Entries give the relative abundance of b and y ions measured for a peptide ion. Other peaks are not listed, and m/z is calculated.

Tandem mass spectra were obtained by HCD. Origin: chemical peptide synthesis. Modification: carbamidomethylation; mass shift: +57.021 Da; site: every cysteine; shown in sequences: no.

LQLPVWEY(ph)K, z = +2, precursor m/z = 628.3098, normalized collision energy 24
242.1499	82	b2
355.2340	33	b3
390.1425	4	y2
451.1964	7	y6^2
507.7384	12	y7^2
519.1851	3	y3
551.3552	2	b5
571.7678	3	y8^2
705.2643	7	y4
737.4344	1	b6
804.3328	2	y5
901.3856	100	y6
1014.4696	50	y7

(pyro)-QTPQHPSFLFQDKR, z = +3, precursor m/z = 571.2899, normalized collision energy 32
152.1106	6	y2^2
175.1190	22	y1
213.0870	7	b2
273.6534	3	y4^2
303.2139	84	y2
310.1397	3	b3
347.1876	32	y5^2
380.1747	2	b7^2
403.7296	9	y6^2
418.2408	25	y3
438.1983	2	b4
477.2638	5	y7^2
520.7798	7	y8^2
546.2994	68	y4
569.3062	62	y9^2
575.2573	33	b5
637.8356	33	y10^2
693.3679	100	y5
750.3913	15	y12^2
759.3420	19	b7
806.4519	24	y6
906.4105	49	b8
953.5203	8	y7
1019.4945	31	b9
1040.5524	10	y8
1137.6051	18	y9
1166.5629	5	b10
1409.6484	2	b12

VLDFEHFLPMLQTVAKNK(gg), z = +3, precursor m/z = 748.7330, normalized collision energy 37
213.1598	11	b2
261.1557	38	y1
328.1867	10	b3
444.7162	5	b7^2
501.2582	6	b8^2
503.2936	36	y3
549.7845	9	b9^2
574.3307	66	y4
673.3992	40	y5
741.3566	34	b6
774.4468	64	y6
885.4720	26	y14^2
888.4250	75	b7
1001.5091	100	b8
1015.5895	12	y8
1098.5619	10	b9
1229.6023	42	b10
1243.6827	11	y10
1342.6864	6	b11

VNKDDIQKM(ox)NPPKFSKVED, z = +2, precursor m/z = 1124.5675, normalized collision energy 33
214.1186	9	b2
342.2136	8	b3
457.2405	27	b4
490.2508	26	y4
572.2675	40	b5
577.2828	28	y5
650.3217	3	b11^2
724.3512	16	y6
813.4101	19	b7
836.4298	4	b14^2
838.9374	3	y14^2
852.4462	6	y7
896.4509	4	y15^2
941.5051	21	b8
943.9933	24	b16^2
949.4989	21	y8
993.5275	13	b17^2
1018.0119	7	y17^2
1046.5516	100	y9
1058.0488	15	b18^2
1075.0333	7	y18^2
1088.5405	7	b9
1160.5946	12	y10
1202.5834	32	b10
1299.6361	5	b11
1307.6300	6	y11
1435.7250	5	y12
1676.8677	4	y14

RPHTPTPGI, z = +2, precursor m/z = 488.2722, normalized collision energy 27
132.1019	3	y1
189.1234	2	y2
254.1611	23	b2
286.1761	100	y3
345.6877	9	b6^2
387.2238	2	y4
391.2201	5	b3
394.2141	1	b7^2
422.7249	15	b8^2
484.2766	6	y5
492.2677	11	b4
585.3243	3	y6
690.3682	90	b6
722.3832	7	y7
844.4424	8	b8